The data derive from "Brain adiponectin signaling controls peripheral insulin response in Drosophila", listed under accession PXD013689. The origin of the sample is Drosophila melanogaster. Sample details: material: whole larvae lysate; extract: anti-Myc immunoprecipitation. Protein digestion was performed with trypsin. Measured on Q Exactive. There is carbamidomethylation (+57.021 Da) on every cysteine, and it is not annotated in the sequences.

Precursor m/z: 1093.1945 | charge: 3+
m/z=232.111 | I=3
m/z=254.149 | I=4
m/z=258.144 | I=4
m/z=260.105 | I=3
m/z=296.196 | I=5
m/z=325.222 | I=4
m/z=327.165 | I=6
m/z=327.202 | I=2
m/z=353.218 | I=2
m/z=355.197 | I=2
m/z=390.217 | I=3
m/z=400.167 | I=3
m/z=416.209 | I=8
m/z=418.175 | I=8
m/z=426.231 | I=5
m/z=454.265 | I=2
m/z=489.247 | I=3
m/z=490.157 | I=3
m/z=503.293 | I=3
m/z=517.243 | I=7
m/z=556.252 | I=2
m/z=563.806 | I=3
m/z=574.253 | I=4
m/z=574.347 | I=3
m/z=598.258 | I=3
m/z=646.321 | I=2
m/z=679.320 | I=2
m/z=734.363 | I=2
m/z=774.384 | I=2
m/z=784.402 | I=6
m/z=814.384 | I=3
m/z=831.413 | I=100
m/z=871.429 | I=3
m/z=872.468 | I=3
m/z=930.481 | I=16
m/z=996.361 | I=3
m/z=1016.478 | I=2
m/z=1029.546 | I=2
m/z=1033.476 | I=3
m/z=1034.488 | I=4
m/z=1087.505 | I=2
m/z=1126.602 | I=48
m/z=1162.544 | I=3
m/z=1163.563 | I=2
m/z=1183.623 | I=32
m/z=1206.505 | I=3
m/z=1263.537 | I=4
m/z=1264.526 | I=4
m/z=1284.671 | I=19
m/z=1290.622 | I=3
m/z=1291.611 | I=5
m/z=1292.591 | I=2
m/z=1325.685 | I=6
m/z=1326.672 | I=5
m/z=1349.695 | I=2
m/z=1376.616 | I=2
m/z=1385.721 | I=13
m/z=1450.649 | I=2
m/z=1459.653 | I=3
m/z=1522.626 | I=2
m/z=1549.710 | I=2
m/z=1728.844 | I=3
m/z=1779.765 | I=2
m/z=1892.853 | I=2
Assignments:
int(VC-CO)	232.111
int(VGP)	254.149
b3+	258.144
int(VC)	260.105
int(PVV)	296.196
int(GPVV)	353.218
int(GPLS)	355.197
b4-H2O+	400.167
y7++	416.209
b4+	418.175
a5+	489.247
int(CVDD)	490.157
y4+	503.293
b5+	517.243
b6-H2O+	556.252
y10++	563.806
y6+	734.363
b8+	784.402
y7-NH3+	814.384
y7+	831.413
b9+	871.429
y8+	930.481
b10-H2O+	1016.478
y9+	1029.546
b10+	1034.488
precursor-NH3+++	1087.505
y10+	1126.602
b11+	1162.544
y11+	1183.623
y12+	1284.671
b12+	1290.622
y13+	1385.721
b13+	1450.649
b14+	1549.710
y16+	1728.844
b16+	1779.765
b17+	1892.853
Best candidate: SAVCVGPLSYQQCVDDLTTGPVVPCALNTR 0.99
Mods: only the fixed ones
Theoretical neutral mass: 3276.5577 Da
Mass error: +1.2 ppm
Protein match: Mucin 11A (Muc11A, X2JBD0)
Position in protein: 37-66
Protein's organism: Drosophila melanogaster
Neutral mass: 3276.562 Da